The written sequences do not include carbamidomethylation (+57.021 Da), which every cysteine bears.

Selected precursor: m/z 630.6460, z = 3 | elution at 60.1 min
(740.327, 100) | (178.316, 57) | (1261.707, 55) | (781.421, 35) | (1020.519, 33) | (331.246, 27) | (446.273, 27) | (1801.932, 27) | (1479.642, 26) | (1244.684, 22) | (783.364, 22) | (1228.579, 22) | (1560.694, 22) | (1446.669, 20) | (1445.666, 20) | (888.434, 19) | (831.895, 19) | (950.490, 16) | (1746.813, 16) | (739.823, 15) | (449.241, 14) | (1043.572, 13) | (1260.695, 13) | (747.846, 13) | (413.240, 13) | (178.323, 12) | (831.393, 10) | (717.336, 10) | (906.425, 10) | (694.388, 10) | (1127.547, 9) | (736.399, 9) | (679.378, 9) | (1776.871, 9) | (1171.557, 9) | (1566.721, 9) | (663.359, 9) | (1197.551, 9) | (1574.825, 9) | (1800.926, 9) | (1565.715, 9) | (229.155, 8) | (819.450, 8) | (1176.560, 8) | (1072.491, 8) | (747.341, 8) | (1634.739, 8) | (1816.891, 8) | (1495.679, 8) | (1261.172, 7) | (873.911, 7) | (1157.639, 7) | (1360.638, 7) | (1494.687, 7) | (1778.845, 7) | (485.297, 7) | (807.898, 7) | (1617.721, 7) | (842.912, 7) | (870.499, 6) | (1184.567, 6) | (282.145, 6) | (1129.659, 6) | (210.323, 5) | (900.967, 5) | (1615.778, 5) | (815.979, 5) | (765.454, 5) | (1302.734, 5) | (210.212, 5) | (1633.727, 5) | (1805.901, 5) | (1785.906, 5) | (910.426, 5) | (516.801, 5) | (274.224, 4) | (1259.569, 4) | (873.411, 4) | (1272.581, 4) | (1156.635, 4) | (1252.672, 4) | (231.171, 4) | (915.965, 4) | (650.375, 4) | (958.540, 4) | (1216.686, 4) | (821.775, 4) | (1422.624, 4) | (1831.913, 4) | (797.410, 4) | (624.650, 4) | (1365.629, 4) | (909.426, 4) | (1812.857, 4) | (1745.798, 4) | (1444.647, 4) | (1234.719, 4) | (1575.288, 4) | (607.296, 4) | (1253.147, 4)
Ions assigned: y2 (229.16) | y6 (679.38) | y7 (736.40) | y12 (1360.64) | y15 (1633.73) | z6 (663.36) | z8 (819.45) | z9 (950.49) | z11 (1197.55) | z13 (1445.67) | z14 (1560.69) | z15 (1617.72) | z16 (1745.80) | z16++ (873.41) | b15++ (831.39) | c2 (274.22) | c3 (331.25) | c4 (446.27) | c6 (694.39) | c7 (781.42) | c9 (1072.49) | c10 (1171.56) | c11 (1228.58) | c12 (1365.63) | c13 (1494.69) | c13++ (747.85) | c14 (1565.72) | c14++ (783.36) | c16++ (888.43) | z13+H (1446.67) | z16+H (1746.81) | b15++ M+1 (831.90) | z16++ M+1 (873.91) | c13 M+1 (1495.68) | c14 M+1 (1566.72) | y15 M+1 (1634.74)
Best candidate: KKGDTFSCMVGHEALPL
Est. probability: 99%
PTMs: only the fixed ones
Formula: C82H132N22O25S2
Calculated monoisotopic mass: 1888.9175 Da
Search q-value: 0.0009
Order taken from the database: none

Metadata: The biological source of the sample is Homo sapiens. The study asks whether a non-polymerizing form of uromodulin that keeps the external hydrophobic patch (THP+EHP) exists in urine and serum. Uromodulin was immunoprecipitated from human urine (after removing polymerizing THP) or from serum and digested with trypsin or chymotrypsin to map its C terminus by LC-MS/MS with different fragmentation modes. Conditions of this sample: method: Orbitrap Fusion Lumos, chymotrypsin digest, EThcD. Protease used: chymotrypsin. How were the ions fragmented? By EThcD.